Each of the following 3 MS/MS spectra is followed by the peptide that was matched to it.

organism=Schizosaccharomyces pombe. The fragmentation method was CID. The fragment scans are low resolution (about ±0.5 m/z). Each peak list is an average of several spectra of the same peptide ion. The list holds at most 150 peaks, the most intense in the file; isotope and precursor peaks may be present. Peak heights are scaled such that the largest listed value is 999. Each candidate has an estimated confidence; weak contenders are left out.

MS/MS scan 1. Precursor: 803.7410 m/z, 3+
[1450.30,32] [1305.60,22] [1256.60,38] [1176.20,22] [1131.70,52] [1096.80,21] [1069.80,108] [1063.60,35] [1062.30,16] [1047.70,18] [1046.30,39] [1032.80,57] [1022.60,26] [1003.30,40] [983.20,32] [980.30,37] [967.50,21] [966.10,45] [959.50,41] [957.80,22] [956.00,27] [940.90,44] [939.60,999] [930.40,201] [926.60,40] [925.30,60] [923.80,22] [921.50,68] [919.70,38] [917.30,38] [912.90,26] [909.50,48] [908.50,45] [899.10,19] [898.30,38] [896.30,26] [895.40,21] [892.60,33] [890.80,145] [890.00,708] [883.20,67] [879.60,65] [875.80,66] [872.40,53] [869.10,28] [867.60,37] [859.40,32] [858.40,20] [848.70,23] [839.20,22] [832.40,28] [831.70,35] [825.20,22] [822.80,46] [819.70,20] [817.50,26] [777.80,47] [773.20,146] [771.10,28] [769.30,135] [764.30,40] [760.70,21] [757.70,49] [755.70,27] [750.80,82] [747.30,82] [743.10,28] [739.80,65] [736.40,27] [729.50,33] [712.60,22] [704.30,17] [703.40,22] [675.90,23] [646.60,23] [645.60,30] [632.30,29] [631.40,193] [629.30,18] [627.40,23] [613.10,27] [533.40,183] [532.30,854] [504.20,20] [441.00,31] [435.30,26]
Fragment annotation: {"435.30": "y3", "532.30": "y4", "533.40": "y4 iso1", "631.40": "y5", "632.30": "y5 iso1", "747.30": "b7", "858.40": "y7", "890.00": "b16^2", "930.40": "b17-H2O^2 or y16-NH3^2", "939.60": "b17^2", "959.50": "y8", "1069.80": "b19^2", "1131.70": "y20^2"}
Match: FEGSLNVDLAEFQTNLVPYPR, 0.90
Bond coverage: 8 of 20
Protein's organism: Schizosaccharomyces pombe
Residues whose order the peaks leave open: E2-V7, D8-Q13, N15-L16, P20-R21

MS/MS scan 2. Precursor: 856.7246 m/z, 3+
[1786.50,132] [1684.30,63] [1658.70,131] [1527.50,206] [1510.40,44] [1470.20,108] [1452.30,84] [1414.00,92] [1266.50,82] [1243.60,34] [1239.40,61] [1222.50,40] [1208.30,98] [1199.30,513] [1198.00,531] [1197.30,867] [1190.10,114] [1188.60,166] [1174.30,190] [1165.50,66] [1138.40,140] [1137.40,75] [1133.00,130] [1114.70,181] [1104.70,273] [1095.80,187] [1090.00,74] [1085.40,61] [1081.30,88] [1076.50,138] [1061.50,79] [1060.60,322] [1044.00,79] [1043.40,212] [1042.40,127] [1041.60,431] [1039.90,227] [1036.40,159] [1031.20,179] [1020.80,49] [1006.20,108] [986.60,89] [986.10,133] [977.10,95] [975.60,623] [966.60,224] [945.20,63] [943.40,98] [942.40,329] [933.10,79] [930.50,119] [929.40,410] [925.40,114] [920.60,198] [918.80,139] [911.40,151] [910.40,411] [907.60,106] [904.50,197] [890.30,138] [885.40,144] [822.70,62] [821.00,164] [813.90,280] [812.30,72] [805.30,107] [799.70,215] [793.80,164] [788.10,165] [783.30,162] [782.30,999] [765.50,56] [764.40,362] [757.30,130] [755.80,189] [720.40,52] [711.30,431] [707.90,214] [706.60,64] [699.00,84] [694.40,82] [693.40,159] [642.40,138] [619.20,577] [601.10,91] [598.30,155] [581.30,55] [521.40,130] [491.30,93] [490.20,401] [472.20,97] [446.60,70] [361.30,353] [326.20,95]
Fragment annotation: {"361.30": "y3", "472.20": "y4-H2O", "490.20": "y4", "491.30": "y4 iso1", "521.40": "y8^2", "581.30": "b6-NH3", "598.30": "b6", "619.20": "y5", "642.40": "y10^2", "693.40": "b7-H2O", "694.40": "b7-H2O iso1", "699.00": "b13-H2O^2", "706.60": "y11^2", "707.90": "b13^2", "711.30": "b7", "764.40": "b14^2", "782.30": "y6", "783.30": "y6 iso1", "813.90": "y13^2", "821.00": "b15-H2O^2", "910.40": "y7", "911.40": "y7 iso1", "925.40": "b9-NH3", "929.40": "y15^2", "942.40": "b9", "943.40": "b9 iso1", "966.60": "b17-H2O^2", "975.60": "b17^2", "977.10": "y16-H2O^2", "986.10": "y16^2", "1036.40": "y17^2", "1039.90": "b18^2", "1041.60": "y8", "1042.40": "y8 iso1", "1043.40": "b10", "1104.70": "b19^2", "1133.00": "b20^2", "1137.40": "y9-NH3", "1188.60": "b21-H2O^2", "1190.10": "y20-H2O^2", "1197.30": "b21^2", "1199.30": "y20^2", "1266.50": "y10-NH3", "1658.70": "b15"}
Match: GNPLDTLC(cam)ATLEELMQYEEGER, 0.99
Bond coverage: 17 of 21
Protein's organism: Schizosaccharomyces pombe
Residues whose order the peaks leave open: G1-N2, P3-D5, C8-A9

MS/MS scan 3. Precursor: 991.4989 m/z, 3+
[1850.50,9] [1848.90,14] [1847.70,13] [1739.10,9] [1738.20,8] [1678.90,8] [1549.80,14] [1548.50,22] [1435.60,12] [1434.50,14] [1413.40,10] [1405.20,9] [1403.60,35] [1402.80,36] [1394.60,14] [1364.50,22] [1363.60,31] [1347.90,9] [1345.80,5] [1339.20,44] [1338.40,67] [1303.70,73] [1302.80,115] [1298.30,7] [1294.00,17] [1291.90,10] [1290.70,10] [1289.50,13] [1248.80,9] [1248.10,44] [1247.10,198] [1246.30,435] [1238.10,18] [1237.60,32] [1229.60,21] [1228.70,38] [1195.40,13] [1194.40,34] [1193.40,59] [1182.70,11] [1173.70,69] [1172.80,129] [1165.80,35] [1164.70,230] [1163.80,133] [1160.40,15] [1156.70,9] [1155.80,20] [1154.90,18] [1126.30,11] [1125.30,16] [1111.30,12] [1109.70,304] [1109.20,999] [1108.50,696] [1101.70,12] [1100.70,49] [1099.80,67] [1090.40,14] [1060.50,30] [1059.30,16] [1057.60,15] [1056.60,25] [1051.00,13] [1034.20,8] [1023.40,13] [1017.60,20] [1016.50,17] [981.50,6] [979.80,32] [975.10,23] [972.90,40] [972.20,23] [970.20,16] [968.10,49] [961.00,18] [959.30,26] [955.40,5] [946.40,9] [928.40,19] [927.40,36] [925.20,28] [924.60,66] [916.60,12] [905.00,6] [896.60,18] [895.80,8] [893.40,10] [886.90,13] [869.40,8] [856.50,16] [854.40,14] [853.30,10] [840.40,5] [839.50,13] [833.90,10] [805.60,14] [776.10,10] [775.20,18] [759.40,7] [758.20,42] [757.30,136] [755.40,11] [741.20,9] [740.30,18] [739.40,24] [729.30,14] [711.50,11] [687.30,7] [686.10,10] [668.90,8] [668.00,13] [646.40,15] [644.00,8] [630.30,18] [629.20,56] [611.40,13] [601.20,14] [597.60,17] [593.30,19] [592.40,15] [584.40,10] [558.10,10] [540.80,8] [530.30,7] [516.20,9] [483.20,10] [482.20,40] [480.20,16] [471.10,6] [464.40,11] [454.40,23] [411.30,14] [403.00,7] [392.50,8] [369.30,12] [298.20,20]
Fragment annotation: {"482.20": "b5", "483.20": "b5 iso1", "629.20": "b6", "630.30": "b6 iso1", "757.30": "b7", "758.20": "b7 iso1", "924.60": "y17^2", "927.40": "y8", "928.40": "y8 iso1", "959.30": "b19^2", "1056.60": "y9", "1057.60": "y9 iso1", "1108.50": "y21^2", "1163.80": "y22-H2O^2", "1164.70": "b12-H2O", "1165.80": "b12-H2O iso1", "1172.80": "y22^2", "1193.40": "y10", "1194.40": "y10 iso1", "1246.30": "y23^2", "1302.80": "y24^2", "1338.40": "y25^2", "1363.60": "y12", "1364.50": "y12 iso1", "1402.80": "y26^2", "1548.50": "y14"}
Match: APEALFQPSALGLENAGIHEATYNSIMK, 0.99
Bond coverage: 12 of 27
Protein's organism: Schizosaccharomyces pombe
Residues whose order the peaks leave open: A1-P2, P8-L11, G12-E14, N15-A16, G17-I18, A21-K28